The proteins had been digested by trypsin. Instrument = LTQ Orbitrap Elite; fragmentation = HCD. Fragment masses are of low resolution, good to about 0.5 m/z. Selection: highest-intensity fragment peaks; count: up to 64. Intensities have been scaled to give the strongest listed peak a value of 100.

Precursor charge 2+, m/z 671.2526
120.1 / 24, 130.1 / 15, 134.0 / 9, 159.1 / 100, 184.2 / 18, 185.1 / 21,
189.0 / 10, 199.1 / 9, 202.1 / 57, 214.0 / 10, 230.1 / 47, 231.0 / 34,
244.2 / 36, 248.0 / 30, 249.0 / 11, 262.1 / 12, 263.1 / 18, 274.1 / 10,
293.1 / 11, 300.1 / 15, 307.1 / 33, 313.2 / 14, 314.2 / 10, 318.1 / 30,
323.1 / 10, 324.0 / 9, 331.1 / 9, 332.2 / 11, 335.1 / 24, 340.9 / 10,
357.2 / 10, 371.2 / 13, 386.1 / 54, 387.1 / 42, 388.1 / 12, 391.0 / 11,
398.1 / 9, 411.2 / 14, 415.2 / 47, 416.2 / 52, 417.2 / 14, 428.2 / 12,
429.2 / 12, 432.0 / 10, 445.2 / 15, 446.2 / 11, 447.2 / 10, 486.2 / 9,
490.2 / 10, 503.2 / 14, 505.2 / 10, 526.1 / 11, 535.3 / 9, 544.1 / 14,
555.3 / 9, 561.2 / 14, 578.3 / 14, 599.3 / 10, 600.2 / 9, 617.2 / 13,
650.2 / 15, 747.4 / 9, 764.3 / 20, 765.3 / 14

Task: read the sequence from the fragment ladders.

The precursor m/z of 671.2526 at charge 2+ translates to a neutral mass of 1340.491 Da.

y ladder as read from the C-terminus, with water plus a proton (19.018) as the base:
y1 134.0: +115.0 = D
y2 248.0: +114.0 = N
y3 335.1: +87.1 = S
y5 578.3: +243.2 = maybe D + K/Q, or E + N, or G + W, or R + S; order not shown
The whole peptide (MH+) lies 763.2 above the last y ion, matching a stretch of undetermined residues

b fragments, read from the N-terminus, starting with one proton (1.007):
b2 230.1: +229.1 = maybe D + N, or K/Q + T; order not shown
b3 416.2: +186.1 = W
b4 503.2: +87.0 = S
b5 617.2: +114.0 = N
b6 764.3: +147.1 = F

These steps get as far as <229.1>WSNF<243.2>SND, leaving the gaps open.

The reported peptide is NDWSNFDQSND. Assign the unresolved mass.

Gap 229.1 -> ND (229.070)
Gap 243.2 -> DQ (243.086)
The peptide's calculated mass is 1340.491 Da.

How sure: 99%
Assignments:
ion	m/z
y1+	134.0
y2+	248.0
y3+	335.1
y5+	578.3
b2+	230.1
b3+	416.2
b4+	503.2
b5+	617.2
b6+	764.3
y3-NH3+	318.1
y4-H2O+	445.2
y5-NH3+	561.2
b3-H2O+	398.1
b4-NH3+	486.2
b5-H2O+	599.3
a2+	202.1
F immonium	120.1
W immonium	159.1
b3+ isotope	417.2